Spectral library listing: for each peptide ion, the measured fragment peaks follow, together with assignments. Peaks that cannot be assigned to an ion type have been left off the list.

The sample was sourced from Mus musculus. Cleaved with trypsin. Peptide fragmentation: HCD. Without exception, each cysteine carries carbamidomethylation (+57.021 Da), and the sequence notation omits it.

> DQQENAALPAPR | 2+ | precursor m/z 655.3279
101.0713 [184] (Imm-Q) | 102.0544 [83] (Imm-E) | 112.0866 [58] (Imm-R-NH3) |
158.0914 [59] (y1-NH3) | 175.1187 [365] (y1) | 226.0808 [61] (b2-H2O) |
227.0643 [102] (b2-NH3) | 240.0953 [77] (internal QE-H2O) | 244.0926 [333] (b2) |
255.1441 [123] (y2-NH3) | 258.1063 [112] (internal QE) | 272.1704 [284] (y2) |
343.2043 [75] (y3) | 355.1195 [94] (b3-NH3) | 372.1507 [127] (b3) |
440.2607 [999] (y4) | 501.1879 [75] (b4) | 524.7727 [90] (y10-H2O++) |
553.3445 [250] (y5) | 624.3844 [306] (y6) | 646.3105 [126] (precursor-H2O++) |
695.4177 [222] (y7) | 809.4662 [305] (y8) | 938.5076 [246] (y9) |
1066.5657 [155] (y10)
Certainty: confident